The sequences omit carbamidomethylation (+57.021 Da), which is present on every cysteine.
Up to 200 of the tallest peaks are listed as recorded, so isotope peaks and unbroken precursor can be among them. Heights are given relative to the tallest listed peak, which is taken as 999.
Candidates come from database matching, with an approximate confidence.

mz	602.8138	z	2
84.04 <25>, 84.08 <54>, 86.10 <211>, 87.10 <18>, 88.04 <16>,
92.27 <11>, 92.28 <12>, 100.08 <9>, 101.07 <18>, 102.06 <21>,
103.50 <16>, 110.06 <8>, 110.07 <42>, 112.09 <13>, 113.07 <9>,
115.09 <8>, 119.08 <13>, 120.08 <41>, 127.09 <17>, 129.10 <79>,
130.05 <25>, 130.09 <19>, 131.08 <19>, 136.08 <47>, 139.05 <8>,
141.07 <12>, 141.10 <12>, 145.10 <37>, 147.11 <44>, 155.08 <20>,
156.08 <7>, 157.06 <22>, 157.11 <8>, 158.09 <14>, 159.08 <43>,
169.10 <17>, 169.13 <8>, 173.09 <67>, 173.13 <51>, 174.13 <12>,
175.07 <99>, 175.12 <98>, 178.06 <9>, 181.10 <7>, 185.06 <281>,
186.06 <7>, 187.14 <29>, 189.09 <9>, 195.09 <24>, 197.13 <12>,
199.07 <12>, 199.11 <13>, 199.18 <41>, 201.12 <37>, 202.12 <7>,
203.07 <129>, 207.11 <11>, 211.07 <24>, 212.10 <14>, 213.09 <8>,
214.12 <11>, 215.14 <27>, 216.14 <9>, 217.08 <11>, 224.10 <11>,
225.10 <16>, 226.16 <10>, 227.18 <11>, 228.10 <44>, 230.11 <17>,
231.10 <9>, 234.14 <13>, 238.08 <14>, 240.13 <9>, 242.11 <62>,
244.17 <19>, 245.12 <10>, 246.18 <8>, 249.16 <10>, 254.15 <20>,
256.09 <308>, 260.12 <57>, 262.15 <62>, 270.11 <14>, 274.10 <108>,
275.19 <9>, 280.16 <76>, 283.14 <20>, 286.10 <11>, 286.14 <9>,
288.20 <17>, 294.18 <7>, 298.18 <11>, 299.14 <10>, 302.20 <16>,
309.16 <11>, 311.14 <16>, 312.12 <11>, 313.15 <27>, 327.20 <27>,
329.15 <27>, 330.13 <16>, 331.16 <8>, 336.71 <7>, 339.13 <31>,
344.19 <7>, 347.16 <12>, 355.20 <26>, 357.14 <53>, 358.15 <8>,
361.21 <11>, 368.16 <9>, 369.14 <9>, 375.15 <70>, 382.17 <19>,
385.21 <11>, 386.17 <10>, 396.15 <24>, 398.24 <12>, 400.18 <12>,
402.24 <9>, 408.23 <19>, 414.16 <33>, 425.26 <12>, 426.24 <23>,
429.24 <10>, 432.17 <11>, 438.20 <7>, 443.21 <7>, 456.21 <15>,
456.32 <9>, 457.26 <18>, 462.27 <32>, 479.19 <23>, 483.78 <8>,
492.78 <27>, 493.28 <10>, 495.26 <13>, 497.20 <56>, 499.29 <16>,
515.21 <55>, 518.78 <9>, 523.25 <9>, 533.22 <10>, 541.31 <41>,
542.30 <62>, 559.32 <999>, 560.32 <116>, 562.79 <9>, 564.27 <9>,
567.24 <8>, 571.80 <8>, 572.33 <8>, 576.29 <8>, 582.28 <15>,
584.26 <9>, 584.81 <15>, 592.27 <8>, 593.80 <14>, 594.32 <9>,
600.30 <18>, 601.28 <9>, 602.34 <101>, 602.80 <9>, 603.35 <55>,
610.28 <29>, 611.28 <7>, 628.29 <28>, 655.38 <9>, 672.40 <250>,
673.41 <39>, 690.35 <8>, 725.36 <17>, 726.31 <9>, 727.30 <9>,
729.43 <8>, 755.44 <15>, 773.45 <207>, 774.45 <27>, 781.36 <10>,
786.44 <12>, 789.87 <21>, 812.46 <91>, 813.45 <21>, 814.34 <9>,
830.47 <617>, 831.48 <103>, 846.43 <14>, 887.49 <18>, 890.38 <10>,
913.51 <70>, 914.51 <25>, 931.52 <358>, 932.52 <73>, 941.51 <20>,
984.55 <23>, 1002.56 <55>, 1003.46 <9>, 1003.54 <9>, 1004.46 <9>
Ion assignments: {"86.10": "L/I immonium", "87.10": "L/I immonium 13C", "88.04": "a_1", "112.09": "R-NH3 immonium", "131.08": "int SA-CO", "141.07": "int SA-H2O", "145.10": "int AT-CO", "155.08": "int AT-H2O", "157.11": "y_1-H2O", "158.09": "y_1-NH3", "159.08": "int SA", "173.09": "int AT", "173.13": "int TV-CO", "174.13": "int TV-CO 13C", "175.07": "a_2", "175.12": "y_1", "181.10": "int PT-H2O", "185.06": "b_2-H2O", "186.06": "b_2-H2O 13C", "187.14": "int TL-CO", "197.13": "int TL-H2O", "199.11": "int PT", "201.12": "int TV", "203.07": "b_2", "212.10": "int ATG-H2O", "215.14": "int TL", "230.11": "int ATG", "242.11": "int SAT-H2O", "245.12": "y_2-NH3", "256.09": "b_3-H2O", "260.12": "int SAT", "262.15": "y_2", "274.10": "b_3", "280.16": "int PTV-H2O", "298.18": "int PTV", "331.16": "int ATGT", "336.71": "y_6(2+)", "344.19": "y_3-NH3", "347.16": "a_4", "357.14": "b_4-H2O", "375.15": "b_4", "385.21": "int PTVS", "414.16": "b_5-H2O", "432.17": "b_5", "457.26": "y_9-H2O(2+)", "462.27": "y_4", "492.78": "y_10-H2O(2+)", "493.28": "y_10-H2O(2+) 13C", "515.21": "b_6-H2O", "533.22": "b_6", "541.31": "y_5-H2O", "542.30": "y_5-NH3", "559.32": "y_5", "560.32": "y_5 13C", "628.29": "b_7-H2O", "655.38": "y_6-NH3", "672.40": "y_6", "673.41": "y_6 13C", "755.44": "y_7-H2O", "773.45": "y_7", "774.45": "y_7 13C", "812.46": "y_8-H2O", "813.45": "y_8-NH3", "830.47": "y_8", "831.48": "y_8 13C", "913.51": "y_9-H2O", "931.52": "y_9", "932.52": "y_9 13C", "984.55": "y_10-H2O", "1002.56": "y_10"}
Possible identities:
* DSATGTLPTVSR: very strong
Theoretical neutral mass: 1203.6095 Da | Backbone bonds with an ion: 9 of 11 | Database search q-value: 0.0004

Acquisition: The sample material stems from Ursus arctos arctos. Conditions of this sample: material: blood plasma (EDTA); extract: 50K MWCO filter permeate. Enzyme: trypsin. Fragmentation by HCD; spectra measured on Q Exactive HF.